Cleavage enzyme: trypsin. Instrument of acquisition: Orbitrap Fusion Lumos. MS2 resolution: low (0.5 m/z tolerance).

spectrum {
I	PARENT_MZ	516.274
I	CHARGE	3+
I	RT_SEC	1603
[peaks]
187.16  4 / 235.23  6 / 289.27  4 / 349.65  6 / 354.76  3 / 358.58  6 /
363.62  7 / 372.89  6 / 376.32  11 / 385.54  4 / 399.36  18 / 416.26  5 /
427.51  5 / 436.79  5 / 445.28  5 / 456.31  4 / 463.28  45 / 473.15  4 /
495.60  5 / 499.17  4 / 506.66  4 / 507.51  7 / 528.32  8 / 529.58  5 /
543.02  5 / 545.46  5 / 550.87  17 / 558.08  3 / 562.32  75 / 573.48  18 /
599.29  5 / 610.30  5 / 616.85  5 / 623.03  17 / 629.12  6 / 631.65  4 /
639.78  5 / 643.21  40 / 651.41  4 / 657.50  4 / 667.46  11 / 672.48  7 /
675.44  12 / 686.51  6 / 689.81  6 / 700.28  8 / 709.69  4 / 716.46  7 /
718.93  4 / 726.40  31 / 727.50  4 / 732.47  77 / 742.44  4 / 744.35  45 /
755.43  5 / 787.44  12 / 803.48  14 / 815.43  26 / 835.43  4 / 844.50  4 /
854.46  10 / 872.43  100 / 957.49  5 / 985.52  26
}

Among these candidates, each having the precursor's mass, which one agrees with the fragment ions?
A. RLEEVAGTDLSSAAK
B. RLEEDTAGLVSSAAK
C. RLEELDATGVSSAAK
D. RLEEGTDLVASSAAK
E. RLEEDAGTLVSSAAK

Answer: B

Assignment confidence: 0.99
Peak assignments: 289.27 = y3 | 376.32 = y4 | 463.28 = y5 | 562.32 = y6 | 675.44 = y7 | 732.47 = y8 | 803.48 = y9 | 528.32 = b4 | 643.21 = b5 | 744.35 = b6 | 815.43 = b7 | 872.43 = b8 | 436.79 = b8^2+ | 985.52 = b9 | 445.28 = y5-H2O | 726.40 = b6-H2O | 854.46 = b8-H2O | 787.44 = a7 | 399.36 = b3 or b7-H2O^2+ | 727.50 = b6-H2O M+1